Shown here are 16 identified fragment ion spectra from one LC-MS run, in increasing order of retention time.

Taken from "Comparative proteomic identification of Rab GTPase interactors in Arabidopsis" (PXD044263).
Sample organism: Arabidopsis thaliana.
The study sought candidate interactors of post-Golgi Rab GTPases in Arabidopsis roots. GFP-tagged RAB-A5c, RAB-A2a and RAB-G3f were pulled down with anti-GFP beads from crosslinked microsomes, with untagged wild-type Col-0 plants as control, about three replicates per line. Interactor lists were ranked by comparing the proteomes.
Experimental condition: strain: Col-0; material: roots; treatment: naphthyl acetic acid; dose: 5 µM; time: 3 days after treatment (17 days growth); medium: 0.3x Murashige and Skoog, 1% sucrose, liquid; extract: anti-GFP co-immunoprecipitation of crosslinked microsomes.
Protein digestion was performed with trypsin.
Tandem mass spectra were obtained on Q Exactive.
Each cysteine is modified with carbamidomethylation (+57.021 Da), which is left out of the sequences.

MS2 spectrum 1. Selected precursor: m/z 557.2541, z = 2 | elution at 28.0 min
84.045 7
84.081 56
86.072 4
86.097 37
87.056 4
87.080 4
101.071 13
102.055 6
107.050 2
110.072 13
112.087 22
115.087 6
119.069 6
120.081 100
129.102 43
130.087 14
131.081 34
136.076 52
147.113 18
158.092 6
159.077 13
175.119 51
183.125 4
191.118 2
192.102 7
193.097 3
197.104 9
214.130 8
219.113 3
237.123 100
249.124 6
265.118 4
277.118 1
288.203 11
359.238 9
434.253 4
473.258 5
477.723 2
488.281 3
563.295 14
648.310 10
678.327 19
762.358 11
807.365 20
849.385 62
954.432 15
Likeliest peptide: TYSNCEAIR
Assignment confidence: secure, 99%
Explained intensity: 47%
What each peak is: Imm-E-H2O (84.045), Imm-L/I (86.097), Imm-N (87.056), Imm-E (102.055), Imm-R-NH3 (112.087), Imm-Y (136.076), y1-NH3 (158.092), y1 (175.119), a2 (237.123), b2 (265.118), y2 (288.203), y3 (359.238), y4 (488.281), y5 (648.310), y6 (762.358), y7 (849.385)

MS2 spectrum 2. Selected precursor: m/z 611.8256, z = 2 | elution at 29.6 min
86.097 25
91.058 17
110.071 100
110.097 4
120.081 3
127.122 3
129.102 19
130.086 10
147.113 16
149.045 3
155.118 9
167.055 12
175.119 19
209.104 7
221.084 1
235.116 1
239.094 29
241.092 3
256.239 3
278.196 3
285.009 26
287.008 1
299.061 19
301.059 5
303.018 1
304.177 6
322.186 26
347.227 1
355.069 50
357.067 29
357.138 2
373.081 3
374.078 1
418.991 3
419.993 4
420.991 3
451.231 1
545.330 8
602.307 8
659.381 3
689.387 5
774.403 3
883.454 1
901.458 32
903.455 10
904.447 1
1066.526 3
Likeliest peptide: IAHPDGSPTSLK
Assignment confidence: probable, 90%
Explained intensity: 48%
What each peak is: Imm-L/I (86.097), Imm-H (110.071), y1-H2O (129.102), y1-NH3 (130.086), y1 (147.113), internal AH (209.104), internal HP (235.116), b3-H2O (304.177), b3 (322.186), y3 (347.227), internal PDGS (357.138), y9^2 (451.231), y5 (545.330), y7 (689.387), y9-H2O (883.454), y9 (901.458)

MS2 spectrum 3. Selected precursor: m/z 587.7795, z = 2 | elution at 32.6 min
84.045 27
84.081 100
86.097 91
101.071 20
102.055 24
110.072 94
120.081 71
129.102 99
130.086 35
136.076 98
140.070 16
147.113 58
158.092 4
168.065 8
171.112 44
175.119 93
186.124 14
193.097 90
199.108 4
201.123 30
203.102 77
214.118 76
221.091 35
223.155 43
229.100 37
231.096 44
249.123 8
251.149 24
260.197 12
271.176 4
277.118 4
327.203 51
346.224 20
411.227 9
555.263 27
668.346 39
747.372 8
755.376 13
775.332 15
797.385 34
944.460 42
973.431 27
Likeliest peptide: TEFELNHER
Assignment confidence: secure, 99%
Explained intensity: 40%
What each peak is: Imm-E-H2O (84.045), Imm-L/I (86.097), Imm-E (102.055), Imm-H (110.072), Imm-F (120.081), y1-NH3 (158.092), y1 (175.119), a2 (203.102), b2 (231.096), y4 (555.263), y5 (668.346), y6 (797.385), y7 (944.460)

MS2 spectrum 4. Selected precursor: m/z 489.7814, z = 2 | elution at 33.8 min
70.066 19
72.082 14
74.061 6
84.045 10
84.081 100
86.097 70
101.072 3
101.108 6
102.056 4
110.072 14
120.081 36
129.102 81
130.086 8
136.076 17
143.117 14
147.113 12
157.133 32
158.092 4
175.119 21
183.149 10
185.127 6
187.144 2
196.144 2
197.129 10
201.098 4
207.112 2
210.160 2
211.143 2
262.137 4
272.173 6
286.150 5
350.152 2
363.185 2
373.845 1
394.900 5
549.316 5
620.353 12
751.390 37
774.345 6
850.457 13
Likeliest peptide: KVMAFVQR
Assignment confidence: secure, 99%
Explained intensity: 45%
What each peak is: Imm-V (72.082), Imm-Q-NH3 (84.045), Imm-K-NH3 (84.081), Imm-Q (101.072), a1 (101.108), Imm-F (120.081), y1-NH3 (158.092), y1 (175.119), b4-NH3^2 (207.112), b2-H2O (210.160), b2-NH3 (211.143), y2-NH3 (286.150), internal MAF (350.152), y4 (549.316), y5 (620.353), y6 (751.390), y7 (850.457)

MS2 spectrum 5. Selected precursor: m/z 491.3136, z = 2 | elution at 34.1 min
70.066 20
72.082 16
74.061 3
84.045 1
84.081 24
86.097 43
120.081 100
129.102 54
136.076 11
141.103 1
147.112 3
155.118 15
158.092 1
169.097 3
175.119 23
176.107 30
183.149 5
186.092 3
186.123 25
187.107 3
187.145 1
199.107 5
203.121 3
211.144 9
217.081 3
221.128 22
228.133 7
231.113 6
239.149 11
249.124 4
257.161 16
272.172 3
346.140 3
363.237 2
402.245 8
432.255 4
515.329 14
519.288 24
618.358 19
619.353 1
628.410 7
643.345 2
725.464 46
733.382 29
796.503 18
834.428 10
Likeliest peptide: GKAPLIGVAR
Assignment confidence: secure, 99%
Explained intensity: 43%
What each peak is: Imm-P (70.066), Imm-V (72.082), Imm-K-NH3 (84.081), Imm-L/I (86.097), y1-NH3 (158.092), b2-NH3 (169.097), y1 (175.119), b2 (186.123), internal GVA (228.133), b3-H2O (239.149), b3 (257.161), y7^2 (363.237), y4 (402.245), y5 (515.329), y6 (628.410), y7 (725.464), y8 (796.503)
Further peaks fit a co-eluting peptide: FTDVSGTVR, 2+, precursor 491.25. Ions: b2 (249.124), y4 (432.255), y5 (519.288), y6 (618.358), y7 (733.382), y8 (834.428)

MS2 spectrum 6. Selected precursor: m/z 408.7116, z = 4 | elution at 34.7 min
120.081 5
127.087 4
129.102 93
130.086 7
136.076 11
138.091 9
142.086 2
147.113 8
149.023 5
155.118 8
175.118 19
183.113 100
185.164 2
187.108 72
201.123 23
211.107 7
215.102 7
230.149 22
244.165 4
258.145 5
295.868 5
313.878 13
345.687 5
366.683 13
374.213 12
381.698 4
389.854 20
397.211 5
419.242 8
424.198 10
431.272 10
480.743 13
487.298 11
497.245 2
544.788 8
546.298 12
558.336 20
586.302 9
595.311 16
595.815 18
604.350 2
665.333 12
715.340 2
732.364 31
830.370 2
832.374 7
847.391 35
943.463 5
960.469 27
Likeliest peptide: EVDVTKLDGEDRQK
Assignment confidence: secure, 99%
Explained intensity: 48%
What each peak is: y1-H2O (129.102), y1-NH3 (130.086), y2^2 (138.091), y1 (147.113), a2 (201.123), b2-H2O (211.107), y2-NH3 (258.145), y6^2 (366.683), y10^3 (397.211), y7^2 (424.198), y3 (431.272), y8^2 (480.743), y9^2 (544.788), y4 (546.298), y10-H2O^2 (586.302), y10^2 (595.311), y10^2 isotope (595.815), y6-NH3 (715.340), y6 (732.364), y7-NH3 (830.370), y7 (847.391), y8 (960.469)

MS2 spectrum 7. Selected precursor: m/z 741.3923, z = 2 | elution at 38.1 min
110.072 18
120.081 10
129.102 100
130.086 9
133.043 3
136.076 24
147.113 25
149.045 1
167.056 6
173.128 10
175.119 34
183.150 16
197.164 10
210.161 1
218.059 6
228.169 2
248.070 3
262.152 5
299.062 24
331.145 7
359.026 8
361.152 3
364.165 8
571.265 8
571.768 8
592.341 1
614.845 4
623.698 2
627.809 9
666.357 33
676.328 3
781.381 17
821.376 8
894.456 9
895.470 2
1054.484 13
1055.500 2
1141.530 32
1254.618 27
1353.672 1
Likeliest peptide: KVLSCIDKYAER
Assignment confidence: secure, 99%
Explained intensity: 45%
What each peak is: Imm-C(cam) (133.043), Imm-Y (136.076), y1 (175.119), b2-H2O (210.161), b2 (228.169), internal SC (248.070), internal LSC (361.152), y9^2 (571.265), y9^2 isotope (571.768), y10^2 (627.809), y5 (666.357), y6 (781.381), y7 (894.456), y8 (1054.484), y9 (1141.530), y10 (1254.618), y11 (1353.672)

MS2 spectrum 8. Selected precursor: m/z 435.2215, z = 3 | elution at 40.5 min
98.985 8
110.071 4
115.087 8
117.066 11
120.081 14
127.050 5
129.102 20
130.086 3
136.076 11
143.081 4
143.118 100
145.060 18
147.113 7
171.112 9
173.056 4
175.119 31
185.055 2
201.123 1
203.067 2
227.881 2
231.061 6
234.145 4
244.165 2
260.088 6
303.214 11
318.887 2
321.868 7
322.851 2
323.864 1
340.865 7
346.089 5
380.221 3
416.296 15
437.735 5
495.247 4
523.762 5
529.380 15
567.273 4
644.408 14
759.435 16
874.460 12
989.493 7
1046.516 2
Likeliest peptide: GISGDDDDLLKR
Assignment confidence: secure, 99%
Explained intensity: 74%
What each peak is: internal SG-CO (117.066), internal SG-H2O (127.050), a2 (143.118), internal SG (145.060), b2 (171.112), internal GD (173.056), y1 (175.119), internal IS (201.123), internal DD-CO (203.067), internal DD (231.061), internal SGD (260.088), y2 (303.214), internal DDD (346.089), y6^2 (380.221), y3 (416.296), y7^2 (437.735), y8^2 (495.247), y9^2 (523.762), y4 (529.380), y10^2 (567.273), y5 (644.408), y6 (759.435), y7 (874.460), y8 (989.493), y9 (1046.516)

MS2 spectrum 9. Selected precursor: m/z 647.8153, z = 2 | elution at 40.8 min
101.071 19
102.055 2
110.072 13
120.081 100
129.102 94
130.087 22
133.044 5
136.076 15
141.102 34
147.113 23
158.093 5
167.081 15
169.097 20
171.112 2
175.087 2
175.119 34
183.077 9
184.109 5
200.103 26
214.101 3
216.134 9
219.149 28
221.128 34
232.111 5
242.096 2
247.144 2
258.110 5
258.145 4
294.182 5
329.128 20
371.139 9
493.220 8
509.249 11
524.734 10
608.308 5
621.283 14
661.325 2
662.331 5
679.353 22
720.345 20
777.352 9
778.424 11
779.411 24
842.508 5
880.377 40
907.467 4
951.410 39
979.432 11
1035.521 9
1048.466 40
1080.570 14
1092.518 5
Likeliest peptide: QMQEVAVGNYR
Assignment confidence: secure, 99%
Explained intensity: 18%
What each peak is: a1 (101.071), Imm-E (102.055), Imm-Y (136.076), y1-NH3 (158.093), y1 (175.119), a2 (232.111), b2-H2O (242.096), b3-NH3 (371.139), y4 (509.249), y5 (608.308), y6-NH3 (662.331), y6 (679.353), y7 (778.424), y8 (907.467), y9 (1035.521)

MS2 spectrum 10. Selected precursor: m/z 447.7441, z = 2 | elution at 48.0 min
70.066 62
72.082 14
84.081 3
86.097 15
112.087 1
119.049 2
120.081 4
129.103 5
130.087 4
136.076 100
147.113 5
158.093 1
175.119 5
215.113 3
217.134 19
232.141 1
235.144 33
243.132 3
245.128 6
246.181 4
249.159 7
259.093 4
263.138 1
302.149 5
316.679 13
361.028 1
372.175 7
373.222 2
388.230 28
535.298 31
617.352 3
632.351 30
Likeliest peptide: YVPFGVGR
Assignment confidence: secure, 99%
Explained intensity: 80%
What each peak is: Imm-P (70.066), Imm-V (72.082), Imm-R-NH3 (112.087), Imm-F (120.081), Imm-Y (136.076), y1-NH3 (158.093), y1 (175.119), y2-NH3 (215.113), y2 (232.141), a2 (235.144), b2-H2O (245.128), b2 (263.138), internal PFG (302.149), y6^2 (316.679), y4 (388.230), y5 (535.298), y6 (632.351)

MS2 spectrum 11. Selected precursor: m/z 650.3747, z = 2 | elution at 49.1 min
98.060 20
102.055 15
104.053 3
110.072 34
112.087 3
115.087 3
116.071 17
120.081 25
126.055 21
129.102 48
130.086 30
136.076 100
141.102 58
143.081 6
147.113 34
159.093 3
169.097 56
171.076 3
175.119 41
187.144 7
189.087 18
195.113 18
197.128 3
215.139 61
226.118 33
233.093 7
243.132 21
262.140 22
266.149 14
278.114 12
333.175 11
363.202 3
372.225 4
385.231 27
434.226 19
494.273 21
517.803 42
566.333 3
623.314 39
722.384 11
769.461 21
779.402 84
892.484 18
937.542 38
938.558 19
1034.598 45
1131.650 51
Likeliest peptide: APPPPAPPSVTLR
Assignment confidence: probable, 90%
Explained intensity: 34%
What each peak is: Imm-R-NH3 (112.087), a2 (141.102), b2 (169.097), y1 (175.119), b3 (266.149), b4 (363.202), y3-NH3 (372.225), y7^2 (385.231), y10^2 (517.803), y11^2 (566.333), y7 (769.461), y9 (937.542), y10 (1034.598), y11 (1131.650)

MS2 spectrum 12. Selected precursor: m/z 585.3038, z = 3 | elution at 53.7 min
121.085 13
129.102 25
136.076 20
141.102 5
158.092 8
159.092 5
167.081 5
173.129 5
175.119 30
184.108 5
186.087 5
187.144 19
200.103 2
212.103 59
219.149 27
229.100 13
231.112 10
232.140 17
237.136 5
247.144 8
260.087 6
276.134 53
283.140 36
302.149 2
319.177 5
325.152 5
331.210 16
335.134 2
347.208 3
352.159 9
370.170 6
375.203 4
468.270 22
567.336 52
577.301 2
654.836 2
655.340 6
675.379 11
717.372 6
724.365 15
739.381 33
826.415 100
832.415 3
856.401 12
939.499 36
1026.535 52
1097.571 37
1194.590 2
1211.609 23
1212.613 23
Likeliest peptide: GAFVAPNASLSGDVHVGR
Assignment confidence: secure, 99%
Explained intensity: 78%
What each peak is: y1-NH3 (158.092), y1 (175.119), internal PN-CO (184.108), internal NA (186.087), internal PN (212.103), internal FV-CO (219.149), y2 (232.140), internal VH (237.136), internal FV (247.144), internal SGD (260.087), b3 (276.134), internal APN (283.140), y3 (331.210), a4 (347.208), internal DVH (352.159), internal PNAS (370.170), b4 (375.203), y4 (468.270), y5 (567.336), y13^2 (654.836), y7 (739.381), y8 (826.415), y9 (939.499), y10 (1026.535), y11 (1097.571), y12-NH3 (1194.590), y12 (1211.609), y12 isotope (1212.613)

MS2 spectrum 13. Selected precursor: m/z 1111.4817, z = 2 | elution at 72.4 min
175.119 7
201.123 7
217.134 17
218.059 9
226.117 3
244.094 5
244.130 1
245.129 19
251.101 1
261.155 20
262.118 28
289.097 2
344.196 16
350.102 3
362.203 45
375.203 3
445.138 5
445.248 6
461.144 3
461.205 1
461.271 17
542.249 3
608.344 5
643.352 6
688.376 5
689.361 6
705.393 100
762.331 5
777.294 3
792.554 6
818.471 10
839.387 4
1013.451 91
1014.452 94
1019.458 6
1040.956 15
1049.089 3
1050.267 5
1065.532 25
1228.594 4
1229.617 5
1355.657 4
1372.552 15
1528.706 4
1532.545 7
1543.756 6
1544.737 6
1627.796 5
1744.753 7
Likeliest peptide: GCQDAM[Oxidation]SDLYSCLPFVTNK
Assignment confidence: secure, 99%
Explained intensity: 40%
What each peak is: b2 (218.059), y2-NH3 (244.130), y2 (261.155), y3-H2O (344.196), internal M[Oxidation]SD (350.102), y3 (362.203), b4 (461.144), y4 (461.271), y5 (608.344), y6-NH3 (688.376), y6 (705.393), y7 (818.471), y9 (1065.532), y10 (1228.594), y13 (1543.756)

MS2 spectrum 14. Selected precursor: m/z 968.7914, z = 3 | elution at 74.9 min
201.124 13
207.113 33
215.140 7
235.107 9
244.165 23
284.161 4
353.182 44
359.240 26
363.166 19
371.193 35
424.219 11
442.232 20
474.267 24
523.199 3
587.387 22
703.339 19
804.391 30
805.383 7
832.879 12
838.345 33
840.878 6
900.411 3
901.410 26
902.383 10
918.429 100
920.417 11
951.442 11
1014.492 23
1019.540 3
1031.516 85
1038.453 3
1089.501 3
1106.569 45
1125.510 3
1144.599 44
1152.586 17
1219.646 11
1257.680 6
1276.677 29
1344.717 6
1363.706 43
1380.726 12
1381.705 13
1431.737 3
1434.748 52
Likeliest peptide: SFQCPPNHYNDLSSLLLNTNDDAIR
Assignment confidence: secure, 99%
Explained intensity: 49%
What each peak is: internal LS (201.124), a2 (207.113), b2 (235.107), y3 (359.240), b3 (363.166), y4 (474.267), b4 (523.199), y6 (703.339), y7 (804.391), y8-H2O (900.411), y8-NH3 (901.410), y8 (918.429), y9-NH3 (1014.492), y9 (1031.516), y10 (1144.599), y11 (1257.680), y12 (1344.717), y13 (1431.737)

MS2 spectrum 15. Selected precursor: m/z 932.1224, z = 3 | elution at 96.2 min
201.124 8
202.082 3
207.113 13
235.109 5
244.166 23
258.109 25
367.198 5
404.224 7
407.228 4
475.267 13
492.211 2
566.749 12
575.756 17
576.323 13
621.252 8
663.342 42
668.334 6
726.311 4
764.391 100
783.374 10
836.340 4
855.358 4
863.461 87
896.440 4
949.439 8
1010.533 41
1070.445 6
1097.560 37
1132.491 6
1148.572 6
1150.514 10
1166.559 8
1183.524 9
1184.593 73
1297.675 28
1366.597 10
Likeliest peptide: FSPSSGYETNLNSLLSSFVTSTAQTR
Assignment confidence: secure, 99%
Explained intensity: 76%
What each peak is: internal SL (201.124), internal NS (202.082), a2 (207.113), b2 (235.109), y3 (404.224), y4 (475.267), internal PSSGY (492.211), internal PSSGYE (621.252), y6 (663.342), b7 (726.311), y7 (764.391), b8 (855.358), y8 (863.461), y9 (1010.533), b10 (1070.445), y10 (1097.560), b11 (1183.524), y11 (1184.593), y12 (1297.675), b13-H2O (1366.597)

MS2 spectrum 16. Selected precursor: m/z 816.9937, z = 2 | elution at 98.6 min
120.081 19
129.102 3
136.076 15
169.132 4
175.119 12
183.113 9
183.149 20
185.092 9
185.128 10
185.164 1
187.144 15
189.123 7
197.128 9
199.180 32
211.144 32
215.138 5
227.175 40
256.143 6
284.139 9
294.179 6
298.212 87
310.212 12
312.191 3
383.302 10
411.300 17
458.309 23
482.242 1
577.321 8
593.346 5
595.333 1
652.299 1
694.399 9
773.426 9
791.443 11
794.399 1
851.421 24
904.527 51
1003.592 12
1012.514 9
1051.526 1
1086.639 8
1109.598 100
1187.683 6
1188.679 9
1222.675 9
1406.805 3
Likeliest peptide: LIALIPYYIDLIGR
Assignment confidence: probable, 90%
Explained intensity: 59%
What each peak is: Imm-Y (136.076), y1 (175.119), internal IP-CO (183.149), internal IA (185.128), a2 (199.180), internal IP (211.144), b2 (227.175), b3 (298.212), a4 (383.302), b4 (411.300), y4 (458.309), internal PYYID (652.299), y9 (1109.598), y10 (1222.675), y12 (1406.805)